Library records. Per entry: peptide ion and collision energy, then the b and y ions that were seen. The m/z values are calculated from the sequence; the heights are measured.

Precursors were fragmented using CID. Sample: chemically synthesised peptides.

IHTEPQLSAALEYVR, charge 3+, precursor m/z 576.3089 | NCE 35
175.12 3 y1
251.15 4 b2
274.19 10 y2
289.65 1 b5 2+
340.19 13 y5 2+
352.20 1 b3
353.68 8 b6 2+
375.71 8 y6 2+
410.22 40 b7 2+
411.23 20 y7 2+
437.25 37 y3
453.74 66 b8 2+
454.75 23 y8 2+
481.24 12 b4
489.26 100 b9 2+
511.29 13 y9 2+
524.77 81 b10 2+
566.29 71 y4
623.84 4 y11 2+
645.84 56 b12 2+
679.38 75 y5
688.36 3 y12 2+
706.35 17 b6
727.37 22 b13 2+
738.89 3 y13 2+
750.41 61 y6
776.90 32 b14 2+
807.42 3 y14 2+
819.44 14 b7
821.45 47 y7
906.47 9 b8
908.48 22 y8
977.51 9 b9
1021.57 3 y9
1048.54 9 b10

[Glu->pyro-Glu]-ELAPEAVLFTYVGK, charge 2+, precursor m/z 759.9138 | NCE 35
303.20 3 y3
466.27 11 y4
522.26 4 b5
567.31 14 y5
593.29 21 b6
612.34 100 y11 2+
647.86 9 y12 2+
692.36 43 b7
714.38 25 y6
805.45 14 b8
827.47 62 y7
926.53 16 y8
952.51 8 b9
997.57 7 y9
1053.56 9 b10
1223.67 2 y11
1315.69 12 b12

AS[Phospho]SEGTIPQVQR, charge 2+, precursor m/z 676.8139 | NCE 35
303.18 2 y2
402.25 3 y3
512.14 2 b5
530.30 1 y4
613.19 2 b6
627.36 100 y5
641.30 1 y11 2+
726.27 4 b7
740.44 6 y6
841.49 2 y7
898.51 3 y8
1027.55 1 y9
1178.51 1 b11

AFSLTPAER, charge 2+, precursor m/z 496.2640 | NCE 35
219.11 29 b2
306.14 13 b3
387.21 6 y7 2+
419.23 16 b4
460.75 6 y8 2+
472.25 81 y4
520.28 32 b5
573.30 77 y5
686.38 23 y6
773.42 100 y7

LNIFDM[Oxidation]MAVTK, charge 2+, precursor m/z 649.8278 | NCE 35
228.13 29 b2
248.16 11 y2
341.22 16 b3
347.23 6 y3
348.67 1 y6 2+
406.19 2 y7 2+
418.27 8 y4
479.72 14 y8 2+
488.29 7 b4
536.26 28 y9 2+
549.31 6 y5
593.29 18 y10 2+
603.31 11 b5
696.34 16 y6
750.35 5 b6
811.37 47 y7
881.39 6 b7
952.43 5 b8
958.44 100 y8
1051.50 14 b9
1071.52 40 y9
1152.54 6 b10
1185.56 2 y10

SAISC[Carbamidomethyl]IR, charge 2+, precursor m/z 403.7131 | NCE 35
159.08 24 b2
175.12 9 y1
272.16 28 b3
288.20 6 y2
324.68 82 y5 2+
359.19 9 b4
360.20 4 y6 2+
448.23 17 y3
519.22 3 b5
535.27 100 y4
632.31 5 b6
648.35 86 y5

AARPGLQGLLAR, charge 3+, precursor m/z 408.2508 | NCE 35
143.08 3 b2
175.12 2 y1
227.13 2 b5 2+
236.67 3 y4 2+
246.16 15 y2
265.18 4 y5 2+
283.67 11 b6 2+
299.18 5 b3
329.21 13 y6 2+
347.70 100 b7 2+
359.24 36 y3
376.21 13 b8 2+
385.75 2 y7 2+
396.24 5 b4
432.76 47 b9 2+
453.26 2 b5
462.78 7 y9 2+
472.32 8 y4
489.30 16 b10 2+
524.82 3 b11 2+
529.35 62 y5
540.84 11 y10 2+
566.34 17 b6
576.35 2 y11 2+
657.40 3 y6
694.40 4 b7
751.42 3 b8

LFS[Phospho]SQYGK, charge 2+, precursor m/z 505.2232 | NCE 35
204.13 10 y2
261.16 47 b2
367.20 19 y3
428.16 14 b3
448.68 17 y7 2+
495.26 8 y4
582.29 21 y5
643.25 5 b5
749.29 100 y6
806.31 4 b6
896.35 14 y7

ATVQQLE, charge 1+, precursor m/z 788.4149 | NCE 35
261.14 1 y2
389.20 7 y3
400.22 5 b4
517.26 9 y4
528.28 28 b5
616.33 8 y5
641.36 100 b6

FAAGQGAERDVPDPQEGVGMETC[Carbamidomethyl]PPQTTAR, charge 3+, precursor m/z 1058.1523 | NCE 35
385.71 3 y7 2+
448.25 2 y4
600.29 2 b12 2+
673.36 4 y6
674.80 2 y12 2+
724.34 2 y13 2+
752.85 5 y14 2+
770.42 100 y7
817.37 5 y15 2+
834.88 7 b16 2+
863.40 11 b17 2+
888.43 3 b9
912.93 46 b18 2+
930.45 95 y8
941.44 12 b19 2+
987.44 1 y18 2+
1003.46 8 b10
1006.96 17 b20 2+
1031.49 23 y9
1035.96 93 y19 2+
1071.48 6 b21 2+
1085.50 6 y20 2+
1102.53 70 b11
1122.01 19 b22 2+
1143.01 2 y21 2+
1160.54 21 y10
1202.02 63 b23 2+
1221.06 5 y22 2+
1250.55 4 b24 2+
1285.58 4 y23 2+
1291.58 7 y11
1299.07 13 b25 2+
1314.61 32 b13
1321.10 2 y24 2+
1348.60 36 y12
1349.61 31 y25 2+
1363.10 3 b26 2+
1411.66 1 b14
1413.63 5 b27 2+
1442.15 4 y27 2+
1447.67 3 y13
1464.15 6 b28 2+
1477.67 4 y28 2+
1499.67 5 b29 2+
1504.69 7 y14
1539.72 3 b15
1633.73 1 y15
1668.76 4 b16
1725.78 1 b17
1824.85 3 b18